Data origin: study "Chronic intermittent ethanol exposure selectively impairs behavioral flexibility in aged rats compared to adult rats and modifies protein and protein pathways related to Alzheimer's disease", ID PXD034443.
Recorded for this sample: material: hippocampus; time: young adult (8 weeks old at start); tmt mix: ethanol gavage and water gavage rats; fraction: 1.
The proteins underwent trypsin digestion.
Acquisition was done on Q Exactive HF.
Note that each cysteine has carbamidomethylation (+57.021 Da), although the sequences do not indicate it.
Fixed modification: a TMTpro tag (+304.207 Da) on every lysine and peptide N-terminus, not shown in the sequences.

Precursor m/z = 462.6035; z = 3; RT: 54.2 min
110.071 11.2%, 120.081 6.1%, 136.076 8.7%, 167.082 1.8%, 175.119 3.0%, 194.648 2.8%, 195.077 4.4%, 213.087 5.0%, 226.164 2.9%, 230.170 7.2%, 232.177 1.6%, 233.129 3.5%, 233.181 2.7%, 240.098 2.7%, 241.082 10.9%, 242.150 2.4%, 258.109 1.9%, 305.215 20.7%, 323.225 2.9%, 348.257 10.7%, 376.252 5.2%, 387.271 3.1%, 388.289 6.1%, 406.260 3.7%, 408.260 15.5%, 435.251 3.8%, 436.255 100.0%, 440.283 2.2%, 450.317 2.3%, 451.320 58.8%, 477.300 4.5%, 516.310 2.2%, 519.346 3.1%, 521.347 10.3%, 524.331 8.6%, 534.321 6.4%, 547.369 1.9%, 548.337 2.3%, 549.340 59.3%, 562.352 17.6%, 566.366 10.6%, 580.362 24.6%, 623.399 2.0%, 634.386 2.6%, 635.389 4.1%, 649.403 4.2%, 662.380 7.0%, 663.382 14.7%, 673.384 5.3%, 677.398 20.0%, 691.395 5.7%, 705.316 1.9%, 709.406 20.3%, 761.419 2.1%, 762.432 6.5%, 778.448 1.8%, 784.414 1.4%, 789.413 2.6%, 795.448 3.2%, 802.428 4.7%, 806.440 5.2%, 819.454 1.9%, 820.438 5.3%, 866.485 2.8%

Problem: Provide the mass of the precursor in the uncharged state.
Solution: Take the m/z, subtract 1.00728, multiply what remains by 3, and you get 1384.789 Da.

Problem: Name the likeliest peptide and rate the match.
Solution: MGALEEK 0.85

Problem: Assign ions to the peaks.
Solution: b1 = 436.255; y1 = 451.320; y2 = 580.362; tag ion = 305.215; y3 = 709.406; b4 = 677.398; y2-H2O = 562.352; a1 = 408.260; y3-H2O = 691.395; b5 = 806.440; a4 = 649.403; y1++ = 226.164; GAL internal = 242.150; a5 = 778.448